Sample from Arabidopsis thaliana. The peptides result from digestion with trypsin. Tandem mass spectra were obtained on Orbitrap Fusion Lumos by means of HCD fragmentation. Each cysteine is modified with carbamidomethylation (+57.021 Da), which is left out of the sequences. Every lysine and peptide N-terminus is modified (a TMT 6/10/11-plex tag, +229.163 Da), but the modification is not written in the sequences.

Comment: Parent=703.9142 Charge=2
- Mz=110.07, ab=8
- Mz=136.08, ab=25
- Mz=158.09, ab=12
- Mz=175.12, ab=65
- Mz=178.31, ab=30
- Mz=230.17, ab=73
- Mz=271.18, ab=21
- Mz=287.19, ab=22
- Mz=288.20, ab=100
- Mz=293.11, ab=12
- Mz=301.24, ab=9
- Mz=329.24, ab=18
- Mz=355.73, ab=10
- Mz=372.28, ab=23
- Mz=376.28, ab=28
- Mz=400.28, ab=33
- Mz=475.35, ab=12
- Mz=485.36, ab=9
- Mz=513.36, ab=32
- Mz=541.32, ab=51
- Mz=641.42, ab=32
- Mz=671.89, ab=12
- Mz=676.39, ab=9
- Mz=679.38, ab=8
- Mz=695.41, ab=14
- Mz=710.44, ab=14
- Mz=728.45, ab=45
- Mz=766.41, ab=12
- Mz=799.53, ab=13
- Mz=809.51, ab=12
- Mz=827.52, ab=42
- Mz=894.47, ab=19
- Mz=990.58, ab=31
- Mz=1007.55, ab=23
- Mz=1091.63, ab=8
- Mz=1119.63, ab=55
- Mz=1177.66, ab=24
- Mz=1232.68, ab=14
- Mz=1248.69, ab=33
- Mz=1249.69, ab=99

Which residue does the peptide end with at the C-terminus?
That is arginine (R).

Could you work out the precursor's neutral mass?
1405.814 Da [(m/z − 1.00728) × 2].

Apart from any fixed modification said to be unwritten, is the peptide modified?
Negative.

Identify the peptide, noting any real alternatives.
GLIQSVYELR
How sure: 99%
Other contenders: none close

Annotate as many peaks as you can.
immonium Y at 136.08; y1-NH3 at 158.09; y1 at 175.12; intact tag at 230.17; y2-NH3 at 271.18; b1 at 287.19; y2 at 288.20; YE internal at 293.11; a2 at 372.28; b2 at 400.28; a3 at 485.36; b3 at 513.36; b4 at 641.42; y5 at 679.38; parent-NH3(2+) at 695.41; b5-H2O at 710.44; b5 at 728.45; y6 at 766.41; a6 at 799.53; b6-H2O at 809.51; b6 at 827.52; y7 at 894.47; b7 at 990.58; y8 at 1007.55; a8 at 1091.63; b8 at 1119.63

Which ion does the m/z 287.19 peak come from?
The peak at m/z 287.19 is b1: the first residue (G), charge 1+.

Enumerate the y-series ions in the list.
y1, y2, y5, y6, y7 and y8.

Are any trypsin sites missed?
It has none.

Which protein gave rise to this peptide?
Carboxyl-terminal-processing peptidase 1, chloroplastic (CTPA1, F4KHG6), residues 429 to 438 (other genes whose proteins hold it: 2).